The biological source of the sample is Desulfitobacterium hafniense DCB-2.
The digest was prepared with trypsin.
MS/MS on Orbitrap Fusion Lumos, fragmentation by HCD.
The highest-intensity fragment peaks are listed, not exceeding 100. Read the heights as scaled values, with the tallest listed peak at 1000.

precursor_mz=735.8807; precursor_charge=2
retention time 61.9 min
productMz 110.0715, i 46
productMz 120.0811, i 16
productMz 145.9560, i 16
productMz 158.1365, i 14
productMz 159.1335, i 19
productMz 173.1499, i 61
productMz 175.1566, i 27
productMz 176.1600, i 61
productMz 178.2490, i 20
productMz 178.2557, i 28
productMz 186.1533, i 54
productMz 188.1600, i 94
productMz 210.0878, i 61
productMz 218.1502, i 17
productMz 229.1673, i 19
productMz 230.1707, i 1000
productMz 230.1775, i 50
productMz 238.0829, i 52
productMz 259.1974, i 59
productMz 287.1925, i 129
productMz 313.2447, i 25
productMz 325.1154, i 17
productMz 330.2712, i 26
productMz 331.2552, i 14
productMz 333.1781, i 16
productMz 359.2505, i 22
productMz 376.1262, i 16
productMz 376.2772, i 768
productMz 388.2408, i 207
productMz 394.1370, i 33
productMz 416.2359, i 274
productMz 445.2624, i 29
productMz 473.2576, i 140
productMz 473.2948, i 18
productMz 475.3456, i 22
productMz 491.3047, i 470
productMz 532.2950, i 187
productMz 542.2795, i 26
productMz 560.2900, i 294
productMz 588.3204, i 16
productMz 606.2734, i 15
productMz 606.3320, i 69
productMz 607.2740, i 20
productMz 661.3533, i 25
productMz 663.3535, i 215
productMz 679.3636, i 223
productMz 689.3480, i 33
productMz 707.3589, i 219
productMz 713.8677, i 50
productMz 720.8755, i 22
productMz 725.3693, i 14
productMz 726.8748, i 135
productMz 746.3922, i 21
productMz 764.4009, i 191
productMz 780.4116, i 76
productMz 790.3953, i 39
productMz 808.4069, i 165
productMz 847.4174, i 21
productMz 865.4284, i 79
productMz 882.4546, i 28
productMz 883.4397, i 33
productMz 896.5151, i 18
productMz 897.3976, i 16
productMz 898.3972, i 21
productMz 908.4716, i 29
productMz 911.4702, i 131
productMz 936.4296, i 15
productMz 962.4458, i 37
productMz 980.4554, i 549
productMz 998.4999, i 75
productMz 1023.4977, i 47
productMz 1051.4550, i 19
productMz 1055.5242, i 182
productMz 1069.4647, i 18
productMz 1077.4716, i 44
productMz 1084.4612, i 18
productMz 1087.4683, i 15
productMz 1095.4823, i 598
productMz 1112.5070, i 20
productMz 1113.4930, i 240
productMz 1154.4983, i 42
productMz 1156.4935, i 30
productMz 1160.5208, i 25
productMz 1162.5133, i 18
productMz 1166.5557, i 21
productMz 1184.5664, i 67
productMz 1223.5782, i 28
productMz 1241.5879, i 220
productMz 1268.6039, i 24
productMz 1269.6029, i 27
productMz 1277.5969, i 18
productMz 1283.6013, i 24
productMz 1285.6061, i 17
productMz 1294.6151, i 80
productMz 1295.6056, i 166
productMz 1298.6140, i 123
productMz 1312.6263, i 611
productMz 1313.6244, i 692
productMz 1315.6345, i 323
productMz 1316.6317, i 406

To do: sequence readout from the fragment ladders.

Since the precursor at m/z 735.8807 has charge 2+, its neutral mass is 1469.747 Da.

y fragments, read from the C-terminus, starting with one water and one proton (19.018):
y1 376.2772: +357.2594 = K(+229.16)
y2 491.3047: +115.0275 = D
y3 606.3320: +115.0273 = D
y4 663.3535: +57.0215 = G
y5 764.4009: +101.0474 = T
y6 911.4702: +147.0693 = F
y7 998.4999: +87.0297 = S
y8 1055.5242: +57.0243 = G
y9 1184.5664: +129.0422 = E
What is left from the last y ion to MH+: 286.19 = G with the terminal +229.16

From a start of one proton (1.007), the b ions read from the N-terminal end:
b1 287.1925: +286.1852 = G with the terminal +229.16
b2 416.2359: +129.0434 = E
b3 473.2576: +57.0217 = G
b4 560.2900: +87.0324 = S
b5 707.3589: +147.0689 = F
b6 808.4069: +101.0480 = T
b7 865.4284: +57.0215 = G
b8 980.4554: +115.0270 = D
b9 1095.4823: +115.0269 = D
End of the b ladder to MH+ - H2O: 357.26 = K(+229.16)

matched_peptide = [TMT6plex]-GEGSFTGDDK[TMT6plex]; calculated_mass = 1469.740 Da.

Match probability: 99%
Peak labels: 230.1707 is intact tag; 376.2772 is y1; 1095.4823 is b9; 980.4554 is b8; 491.3047 is y2; 560.2900 is b4; 416.2359 is b2; 679.3636 is a5; 707.3589 is b5; 663.3535 is y4; 388.2408 is a2; 764.4009 is y5; 532.2950 is a4; 1055.5242 is y8; 808.4069 is b6; 473.2576 is b3; 726.8748 is prec-H2O 2+; 911.4702 is y6; 287.1925 is b1; 865.4284 is b7; 780.4116 is a6; 998.4999 is y7; 606.3320 is y3; 1184.5664 is y9; 259.1974 is a1; 1077.4716 is b9-H2O; 790.3953 is b6-H2O; 962.4458 is b8-H2O; 689.3480 is b5-H2O; 445.2624 is a3; 542.2795 is b4-H2O; 359.2505 is y1-NH3; 746.3922 is y5-H2O; 847.4174 is b7-H2O; 1166.5557 is y9-H2O; 473.2948 is y2-H2O; 120.0811 is imm F; 588.3204 is y3-H2O